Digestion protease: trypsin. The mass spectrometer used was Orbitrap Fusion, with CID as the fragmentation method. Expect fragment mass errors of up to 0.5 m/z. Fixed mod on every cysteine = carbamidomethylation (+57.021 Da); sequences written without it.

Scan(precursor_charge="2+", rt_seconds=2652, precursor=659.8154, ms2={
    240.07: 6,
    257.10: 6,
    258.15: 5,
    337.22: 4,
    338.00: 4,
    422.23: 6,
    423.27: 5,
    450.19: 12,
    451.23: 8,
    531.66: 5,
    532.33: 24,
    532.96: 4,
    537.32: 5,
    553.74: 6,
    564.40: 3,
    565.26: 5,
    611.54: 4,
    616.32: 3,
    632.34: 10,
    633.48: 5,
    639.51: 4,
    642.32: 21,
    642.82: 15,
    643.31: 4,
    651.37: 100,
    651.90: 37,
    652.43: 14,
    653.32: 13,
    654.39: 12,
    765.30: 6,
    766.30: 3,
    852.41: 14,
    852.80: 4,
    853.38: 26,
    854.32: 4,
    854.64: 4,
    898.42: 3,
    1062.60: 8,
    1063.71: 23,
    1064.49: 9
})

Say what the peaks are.
* 565.26 = y4
* 765.30 = y6
* 852.41 = y7
* 1062.60 = y9
* 257.10 = b2
* 240.07 = b2-NH3
* 337.22 = b3-NH3
* 450.19 = b4-NH3
* 537.32 = b5-NH3
* 766.30 = y6 13C

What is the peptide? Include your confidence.
QQPISLSCEEK 99%

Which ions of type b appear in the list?
b2.

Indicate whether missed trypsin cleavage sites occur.
No missed sites.

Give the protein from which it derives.
Coatomer subunit delta (AB1Y20_012025, A0AB34IPR6), residues 282 to 292.

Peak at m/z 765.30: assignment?
m/z 765.30 is labelled y6, which refers to the last 6 residues (LSCEEK), charge 1+.